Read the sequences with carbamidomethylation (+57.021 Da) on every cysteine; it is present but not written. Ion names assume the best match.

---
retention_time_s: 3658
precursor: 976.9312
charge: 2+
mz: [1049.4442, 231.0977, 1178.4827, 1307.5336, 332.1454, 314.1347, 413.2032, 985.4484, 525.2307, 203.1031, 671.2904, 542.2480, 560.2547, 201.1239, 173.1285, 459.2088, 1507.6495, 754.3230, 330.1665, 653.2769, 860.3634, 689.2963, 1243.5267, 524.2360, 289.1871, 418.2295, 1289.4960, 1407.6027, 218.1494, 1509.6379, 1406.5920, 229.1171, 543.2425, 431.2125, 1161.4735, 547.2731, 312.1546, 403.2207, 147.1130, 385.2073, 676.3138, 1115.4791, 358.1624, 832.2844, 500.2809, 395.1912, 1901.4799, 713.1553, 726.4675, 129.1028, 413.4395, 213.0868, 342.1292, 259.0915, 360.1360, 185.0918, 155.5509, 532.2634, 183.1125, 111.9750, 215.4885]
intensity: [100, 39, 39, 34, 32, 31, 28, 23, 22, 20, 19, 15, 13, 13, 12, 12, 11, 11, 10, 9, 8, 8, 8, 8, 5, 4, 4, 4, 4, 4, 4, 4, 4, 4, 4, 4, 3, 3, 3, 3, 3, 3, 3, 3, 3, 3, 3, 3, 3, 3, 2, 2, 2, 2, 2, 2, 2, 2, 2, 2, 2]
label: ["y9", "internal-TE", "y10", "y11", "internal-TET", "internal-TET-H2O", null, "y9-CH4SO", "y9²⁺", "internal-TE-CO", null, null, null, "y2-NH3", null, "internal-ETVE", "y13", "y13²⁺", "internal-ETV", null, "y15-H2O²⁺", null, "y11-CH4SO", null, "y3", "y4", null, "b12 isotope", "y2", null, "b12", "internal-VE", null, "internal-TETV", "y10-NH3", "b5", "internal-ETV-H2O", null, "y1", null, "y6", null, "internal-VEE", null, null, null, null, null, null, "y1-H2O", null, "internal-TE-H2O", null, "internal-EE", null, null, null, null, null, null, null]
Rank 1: SKTETVEEPM[Oxidation]EEEEAAK, probability 0.90
Molecular formula: C79H129N19O36S | Calculated monoisotopic mass: 1951.8568 Da | From protein: Endoplasmin (HSP90B1, P14625) | Precursor neutral mass: 1951.848 Da

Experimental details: The sample was taken from Homo sapiens. Fragmentation: HCD.